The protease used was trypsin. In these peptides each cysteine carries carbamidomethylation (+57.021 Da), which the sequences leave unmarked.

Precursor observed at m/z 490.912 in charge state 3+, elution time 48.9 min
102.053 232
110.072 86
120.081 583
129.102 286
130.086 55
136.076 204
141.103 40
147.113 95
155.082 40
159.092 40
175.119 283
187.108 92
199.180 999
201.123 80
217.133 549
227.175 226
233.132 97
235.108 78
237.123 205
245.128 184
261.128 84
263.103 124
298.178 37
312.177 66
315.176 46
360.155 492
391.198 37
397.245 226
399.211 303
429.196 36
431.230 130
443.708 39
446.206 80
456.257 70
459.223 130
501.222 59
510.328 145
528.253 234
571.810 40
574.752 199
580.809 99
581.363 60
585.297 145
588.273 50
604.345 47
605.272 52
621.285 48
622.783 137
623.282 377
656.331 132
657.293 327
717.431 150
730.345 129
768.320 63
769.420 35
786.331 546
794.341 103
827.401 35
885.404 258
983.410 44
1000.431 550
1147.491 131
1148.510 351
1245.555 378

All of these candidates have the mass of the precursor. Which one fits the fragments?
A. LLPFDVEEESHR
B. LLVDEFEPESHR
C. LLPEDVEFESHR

Option A, LLPFDVEEESHR. How many b and y ions does each candidate match? 11 for A, 6 for B and 7 for C.

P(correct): 0.99
Fragment ions: {"immonium E": 102.053, "immonium H": 110.072, "immonium F": 120.081, "y1": 175.119, "a2": 199.180, "internal PF-CO": 217.133, "b2": 227.175, "internal FD-CO": 235.108, "internal PF": 245.128, "internal FD": 263.103, "y2": 312.177, "internal PFD": 360.155, "y3": 399.211, "internal PFDV": 459.223, "y4": 528.253, "y10(2+)": 622.783, "y5": 657.293, "y6-H2O": 768.320, "y6": 786.331, "y7": 885.404, "y8-NH3": 983.410, "y8": 1000.431, "y9": 1147.491}